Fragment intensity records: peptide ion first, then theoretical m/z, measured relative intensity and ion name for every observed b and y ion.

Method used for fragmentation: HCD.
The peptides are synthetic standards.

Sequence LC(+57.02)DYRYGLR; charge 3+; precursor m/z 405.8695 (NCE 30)
[175.119, 0.127] y1
[274.122, 0.015] b2
[288.203, 0.008] y2
[332.698, 0.020] y5^2
[345.224, 0.046] y3
[389.149, 0.009] b3
[414.230, 0.936] y6^2
[471.743, 0.241] y7^2
[508.288, 0.112] y4
[551.759, 1.000] y8^2
[928.398, 0.026] b7

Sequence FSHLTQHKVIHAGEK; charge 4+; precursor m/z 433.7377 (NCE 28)
[147.113, 0.310] y1
[167.092, 0.030] y3^2
[235.108, 0.204] b2
[271.140, 0.116] y5^2
[276.155, 0.035] y2
[327.682, 0.034] y6^2
[333.177, 0.219] y3
[340.198, 0.122] y9^3
[360.198, 0.029] b9^3
[372.167, 0.141] b3
[377.216, 0.113] y7^2
[404.214, 0.616] y4
[416.567, 0.187] y11^3
[441.264, 0.248] y8^2
[443.579, 0.228] b11^3
[454.261, 0.357] y12^3
[467.258, 0.117] b12^3
[485.251, 0.079] b4
[486.265, 0.105] b13^3
[490.259, 0.054] b8^2
[499.948, 1.000] y13^3
[528.958, 0.703] y14^3
[539.793, 0.043] b9^2
[541.273, 0.265] y5
[573.823, 0.038] y10^2
[586.298, 0.069] b5
[624.346, 0.220] y11^2
[654.357, 0.203] y6
[664.865, 0.047] b11^2
[680.888, 0.239] y12^2
[714.357, 0.081] b6
[753.425, 0.294] y7
[881.520, 0.087] y8

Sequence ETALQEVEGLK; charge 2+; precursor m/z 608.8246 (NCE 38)
[147.113, 1.000] y1
[231.098, 0.159] b2
[260.197, 0.191] y2
[302.135, 0.120] b3
[317.218, 0.295] y3
[446.261, 0.240] y4
[544.303, 0.297] y10^2
[545.329, 0.337] y5
[674.372, 0.347] y6
[802.430, 0.194] y7
[986.552, 0.224] y9

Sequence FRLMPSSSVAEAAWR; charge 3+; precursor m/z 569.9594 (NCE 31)
[175.119, 0.283] y1
[323.181, 0.039] b5^2
[361.198, 0.125] y2
[366.697, 0.093] b6^2
[401.714, 0.027] y7^2
[417.261, 0.026] b3
[432.235, 0.199] y3
[445.230, 0.053] y8^2
[453.729, 0.047] b8^2
[503.263, 0.529] b9^2
[503.272, 0.529] y4
[538.781, 0.030] b10^2
[548.301, 0.261] b4
[632.315, 0.543] y5
[703.352, 1.000] y6
[732.386, 0.110] b6
[802.421, 0.138] y7
[819.418, 0.091] b7
[889.453, 0.221] y8
[906.450, 0.281] b8
[976.485, 0.026] y9
[1005.519, 0.093] b9
[1076.556, 0.042] b10

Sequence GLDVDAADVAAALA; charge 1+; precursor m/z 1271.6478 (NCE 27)
[286.140, 0.259] b3
[385.208, 0.214] b4
[500.235, 0.251] b5
[571.272, 0.642] b6
[642.309, 0.807] b7
[757.336, 1.000] b8
[856.405, 0.925] b9
[927.442, 0.739] b10
[998.479, 0.934] b11
[1069.516, 0.896] b12
[1182.600, 0.151] b13

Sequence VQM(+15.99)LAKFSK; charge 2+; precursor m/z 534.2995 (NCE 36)
[147.113, 0.695] y1
[228.134, 1.000] b2
[234.145, 0.518] y2
[347.218, 0.083] y6^2
[375.170, 0.271] b3
[381.213, 0.669] y3
[420.736, 0.119] y7^2
[484.765, 0.356] y8^2
[509.308, 0.489] y4
[559.291, 0.107] b5
[580.345, 0.700] y5
[693.429, 0.644] y6
[834.454, 0.030] b7
[840.465, 0.747] y7
[968.523, 0.069] y8

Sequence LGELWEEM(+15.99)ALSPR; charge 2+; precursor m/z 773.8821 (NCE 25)
[171.113, 0.115] b2
[175.119, 0.030] y1
[272.172, 0.518] y2
[300.155, 0.676] b3
[359.204, 1.000] y3
[413.239, 0.322] b4
[472.288, 0.133] y4
[474.726, 0.003] y8^2
[543.325, 0.154] y5
[567.766, 0.117] y9^2
[599.319, 0.193] b5
[624.308, 0.119] y10^2
[688.829, 0.025] y11^2
[690.360, 0.152] y6
[717.340, 0.025] y12^2
[728.361, 0.104] b6
[819.403, 0.333] y7
[857.404, 0.038] b7
[948.445, 0.613] y8
[1004.439, 0.031] b8
[1075.476, 0.099] b9
[1134.525, 0.617] y9
[1188.561, 0.151] b10
[1247.609, 0.102] y10
[1275.593, 0.063] b11
[1372.645, 0.001] b12
[1376.651, 0.009] y11
[1433.673, 0.016] y12

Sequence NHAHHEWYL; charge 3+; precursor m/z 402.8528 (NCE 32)
[132.102, 1.000] y1
[252.109, 0.752] b2
[295.165, 0.051] y2
[299.136, 0.583] b5^2
[323.146, 0.482] b3
[363.657, 0.979] b6^2
[442.706, 0.365] y6^2
[456.697, 0.235] b7^2
[460.205, 0.725] b4
[597.264, 0.400] b5
[726.307, 0.746] b6
[912.386, 0.067] b7

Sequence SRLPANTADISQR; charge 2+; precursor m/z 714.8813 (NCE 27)
[175.119, 0.148] y1
[244.140, 0.106] b2
[357.224, 0.085] b3
[463.738, 0.044] b9^2
[503.294, 1.000] y4
[536.773, 0.075] y10^2
[593.315, 0.034] y11^2
[618.321, 0.023] y5
[671.365, 0.029] y12^2
[790.405, 0.045] y7
[811.442, 0.043] b8
[904.448, 0.056] y8
[926.469, 0.896] b9
[1039.553, 0.081] b10
[1072.538, 0.152] y10
[1126.585, 0.042] b11
[1185.622, 0.146] y11
[1254.644, 0.111] b12

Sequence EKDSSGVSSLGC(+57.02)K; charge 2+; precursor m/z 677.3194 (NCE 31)
[147.113, 0.165] y1
[258.145, 0.104] b2
[307.143, 0.164] y2
[364.165, 0.437] y3
[373.172, 0.207] b3
[477.249, 0.142] y4
[564.281, 0.242] y5
[612.798, 0.413] y12^2
[651.313, 0.685] y6
[807.403, 0.514] y8
[894.435, 0.345] y9
[981.467, 0.462] y10
[1096.494, 1.000] y11